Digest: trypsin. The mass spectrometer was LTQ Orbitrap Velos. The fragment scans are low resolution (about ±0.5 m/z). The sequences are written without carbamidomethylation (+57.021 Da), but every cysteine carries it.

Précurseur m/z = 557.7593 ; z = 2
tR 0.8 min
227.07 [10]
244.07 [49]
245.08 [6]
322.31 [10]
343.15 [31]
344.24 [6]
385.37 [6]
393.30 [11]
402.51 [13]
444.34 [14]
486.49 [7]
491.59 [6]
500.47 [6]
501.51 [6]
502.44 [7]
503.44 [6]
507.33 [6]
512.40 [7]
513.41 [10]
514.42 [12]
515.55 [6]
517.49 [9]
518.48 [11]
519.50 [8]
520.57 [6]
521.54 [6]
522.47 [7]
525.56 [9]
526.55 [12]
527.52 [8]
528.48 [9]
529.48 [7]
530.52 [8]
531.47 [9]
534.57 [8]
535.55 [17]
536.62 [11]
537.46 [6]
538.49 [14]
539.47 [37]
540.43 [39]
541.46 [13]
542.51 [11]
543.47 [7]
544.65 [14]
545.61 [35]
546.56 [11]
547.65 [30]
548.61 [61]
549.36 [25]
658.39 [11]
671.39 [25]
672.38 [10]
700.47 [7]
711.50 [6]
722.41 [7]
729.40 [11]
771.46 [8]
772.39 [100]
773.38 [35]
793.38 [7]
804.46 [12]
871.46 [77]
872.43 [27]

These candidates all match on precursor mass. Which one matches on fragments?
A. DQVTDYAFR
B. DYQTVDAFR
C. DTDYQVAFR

A, sequence DQVTDYAFR. b and y ions with a match: 11 for A, 5 for B and 5 for C.

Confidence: near certain
Labelled peaks:
ion	m/z
b2-NH3	227.07
b2	244.07
y2	322.31
b3	343.15
y3	393.30
b4	444.34
y8(2+)	500.47
p-H2O(2+)	548.61
y5	671.39
y5 M+1	672.38
b6	722.41
y6	772.39
y6 M+1	773.38
b7	793.38
y7	871.46
y7 M+1	872.43